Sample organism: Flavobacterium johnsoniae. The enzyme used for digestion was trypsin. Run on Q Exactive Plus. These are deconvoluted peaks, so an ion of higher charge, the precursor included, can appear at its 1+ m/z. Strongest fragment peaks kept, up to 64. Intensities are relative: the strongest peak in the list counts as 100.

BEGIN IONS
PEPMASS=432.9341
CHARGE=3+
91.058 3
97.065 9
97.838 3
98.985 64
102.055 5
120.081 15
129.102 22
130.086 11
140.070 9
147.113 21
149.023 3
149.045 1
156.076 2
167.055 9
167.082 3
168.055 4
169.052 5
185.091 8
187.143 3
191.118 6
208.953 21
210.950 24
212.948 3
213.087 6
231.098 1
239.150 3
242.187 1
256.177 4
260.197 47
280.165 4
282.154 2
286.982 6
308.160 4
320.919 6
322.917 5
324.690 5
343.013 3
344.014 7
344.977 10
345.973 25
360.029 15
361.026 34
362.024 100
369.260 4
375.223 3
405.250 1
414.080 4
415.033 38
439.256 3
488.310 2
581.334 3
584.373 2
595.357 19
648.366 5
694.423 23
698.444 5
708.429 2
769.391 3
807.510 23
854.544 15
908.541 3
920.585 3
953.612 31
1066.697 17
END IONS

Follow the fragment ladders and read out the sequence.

Precursor m/z 432.9341 at 3+ works out to 1295.780 Da neutral mass.

Starting from water plus a proton (19.018), the y series reads from the C-terminus:
y1 147.113: +128.095 = K
y2 260.197: +113.084 = L/I
y3 375.223: +115.026 = D
y4 488.310: +113.087 = L/I
y6 698.444: +210.134 = tentatively L/I + P, order unknown
y7 854.544: +156.100 = R
y8 953.612: +99.068 = V
y9 1066.697: +113.085 = L/I
Last y ion to whole peptide (MH+): 230.09 = tentatively E + T, or M + V, order unknown

Sequence with mass gaps: <gap 230.09>LVR<gap 210.134>LDLK. Mass does not tell L from I, so L stands for either.

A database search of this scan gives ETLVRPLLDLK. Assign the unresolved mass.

ET weighs 230.090, for the gap of 230.09.
PL weighs 210.137, for the gap of 210.134.
The peptide's calculated mass is 1295.781 Da.

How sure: confident, 99%
Labelled peaks: {"y2": 260.197, "y8": 953.612, "y1-H2O": 129.102, "y1": 147.113, "y9": 1066.697, "y7": 854.544, "y1-NH3": 130.086, "b2-H2O": 213.087, "y6": 698.444, "a1": 102.055, "internal LVR": 369.260, "internal PLLD": 439.256, "y3": 375.223, "y4": 488.310, "y10++": 584.373, "b2": 231.098, "b7++": 405.250, "y2-H2O": 242.187}